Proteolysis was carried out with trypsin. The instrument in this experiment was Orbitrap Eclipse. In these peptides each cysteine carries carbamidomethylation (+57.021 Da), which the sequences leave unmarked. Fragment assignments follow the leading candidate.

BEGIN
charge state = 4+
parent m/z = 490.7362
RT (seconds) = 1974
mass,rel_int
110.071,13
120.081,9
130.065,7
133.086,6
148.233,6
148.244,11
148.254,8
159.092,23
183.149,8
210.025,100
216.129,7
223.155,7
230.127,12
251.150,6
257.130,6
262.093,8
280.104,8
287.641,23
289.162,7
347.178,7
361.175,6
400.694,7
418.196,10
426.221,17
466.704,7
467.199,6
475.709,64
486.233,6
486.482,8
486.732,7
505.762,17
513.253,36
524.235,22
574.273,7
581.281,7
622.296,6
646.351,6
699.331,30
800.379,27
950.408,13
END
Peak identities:
mz,ion
110.071,Imm-H
120.081,Imm-F
159.092,Imm-W
223.155,a(2)
230.127,b(4)++
251.150,b(2)
257.130,y(4)++
287.641,b(5)++
289.162,y(2)
361.175,b(6)++
400.694,y(6)++
418.196,b(7)++
426.221,y(3)
466.704,b(8)-H2O++
467.199,b(8)-NH3++
475.709,b(8)++
486.233,p-H2O++++
486.482,p-NH3++++
486.732,p-NH3++++ iso1
505.762,y(8)++
513.253,y(4)
524.235,b(9)++
574.273,b(5)
622.296,b(11)-H2O++
699.331,y(5)
800.379,y(6)
950.408,b(8)
Best match: HIAHDFNDPLTWSHNR - almost certain, 99%
Backbone bonds with an ion: 12 of 15
Precursor neutral mass: 1958.916 Da
Residues whose order the peaks leave open: H1-I2, A3-H4, N15-R16